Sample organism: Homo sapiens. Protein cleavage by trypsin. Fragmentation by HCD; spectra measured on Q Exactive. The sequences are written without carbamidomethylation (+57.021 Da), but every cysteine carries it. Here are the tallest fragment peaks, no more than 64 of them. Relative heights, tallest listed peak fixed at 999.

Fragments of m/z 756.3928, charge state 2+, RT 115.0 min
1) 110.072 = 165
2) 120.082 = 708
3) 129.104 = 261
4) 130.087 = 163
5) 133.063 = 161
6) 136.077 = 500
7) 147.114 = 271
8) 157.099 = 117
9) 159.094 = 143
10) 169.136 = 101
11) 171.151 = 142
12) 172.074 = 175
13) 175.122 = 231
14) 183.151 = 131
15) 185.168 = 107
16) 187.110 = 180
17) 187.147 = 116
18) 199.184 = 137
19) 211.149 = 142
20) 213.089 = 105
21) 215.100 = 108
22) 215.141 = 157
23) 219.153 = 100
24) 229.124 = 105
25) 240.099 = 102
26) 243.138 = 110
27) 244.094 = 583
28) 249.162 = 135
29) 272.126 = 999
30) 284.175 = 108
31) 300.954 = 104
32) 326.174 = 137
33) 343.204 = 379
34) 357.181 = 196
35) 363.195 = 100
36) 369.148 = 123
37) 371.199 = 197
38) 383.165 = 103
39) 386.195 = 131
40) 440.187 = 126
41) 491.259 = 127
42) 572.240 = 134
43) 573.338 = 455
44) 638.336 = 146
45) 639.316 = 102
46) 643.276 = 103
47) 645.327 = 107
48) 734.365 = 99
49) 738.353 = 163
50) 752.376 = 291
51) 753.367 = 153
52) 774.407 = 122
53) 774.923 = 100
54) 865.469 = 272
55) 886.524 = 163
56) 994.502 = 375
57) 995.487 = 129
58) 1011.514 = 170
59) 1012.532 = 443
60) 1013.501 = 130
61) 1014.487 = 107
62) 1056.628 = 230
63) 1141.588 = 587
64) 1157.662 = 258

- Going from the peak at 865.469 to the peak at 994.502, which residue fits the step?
  Taking the difference yields 129.033, in agreement with glutamate (E), residue mass 129.043.

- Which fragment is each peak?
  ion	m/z
Imm-F	120.082
a2+	129.104
y1-NH3+	130.087
y1+	147.114
b2+	157.099
b3+	272.126
y3-NH3+	343.204
int(ELN)	357.181
b4+	371.199
y4+	491.259
y5+	638.336
y6+	752.376
y7+	865.469
y8+	994.502
y9+	1141.588

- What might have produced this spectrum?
  VGDVFELNFMNVK
Probability correct: 99%

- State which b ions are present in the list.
  b2, b3 and b4.

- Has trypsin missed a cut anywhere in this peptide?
  It has none.

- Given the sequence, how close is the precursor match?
  Theoretical m/z 756.3818; mass error +14.6 ppm.

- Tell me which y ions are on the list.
  y1, y4, y5, y6, y7, y8 and y9.